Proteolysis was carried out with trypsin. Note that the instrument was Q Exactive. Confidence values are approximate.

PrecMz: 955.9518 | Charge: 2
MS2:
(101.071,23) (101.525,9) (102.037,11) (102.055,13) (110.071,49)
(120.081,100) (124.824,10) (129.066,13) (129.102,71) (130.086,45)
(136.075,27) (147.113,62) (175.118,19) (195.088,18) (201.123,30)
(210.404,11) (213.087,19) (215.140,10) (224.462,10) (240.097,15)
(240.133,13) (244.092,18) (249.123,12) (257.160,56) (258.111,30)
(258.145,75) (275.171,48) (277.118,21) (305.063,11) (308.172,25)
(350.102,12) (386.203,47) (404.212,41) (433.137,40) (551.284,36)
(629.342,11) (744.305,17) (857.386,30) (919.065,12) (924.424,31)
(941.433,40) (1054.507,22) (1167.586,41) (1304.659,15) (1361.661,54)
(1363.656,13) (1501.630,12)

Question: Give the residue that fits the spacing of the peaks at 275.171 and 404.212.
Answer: Here the gap is 129.041, a match for glutamate (E) with its residue mass of 129.043.

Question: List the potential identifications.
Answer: DSM[Oxidation]TVGHIINEFFEQK - 99%

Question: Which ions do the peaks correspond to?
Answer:
101.071  imm Q
102.055  imm E
110.071  imm H
120.081  imm F
129.102  y1-H2O
130.086  y1-NH3
147.113  y1
195.088  internal-GH
201.123  internal-TV
244.092  internal-NE
249.123  internal-EF-CO
257.160  y2-H2O
258.145  y2-NH3
275.171  y2
277.118  internal-EF
308.172  internal-GHI
350.102  b3
386.203  y3-H2O
404.212  y3
433.137  b4-H2O
551.284  y4
744.305  b7
857.386  b8
924.424  y7-NH3
941.433  y7
1054.507  y8
1167.586  y9
1304.659  y10
1361.661  y11

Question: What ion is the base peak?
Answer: m/z 120.081 corresponds to imm F, i.e. the immonium ion of phenylalanine.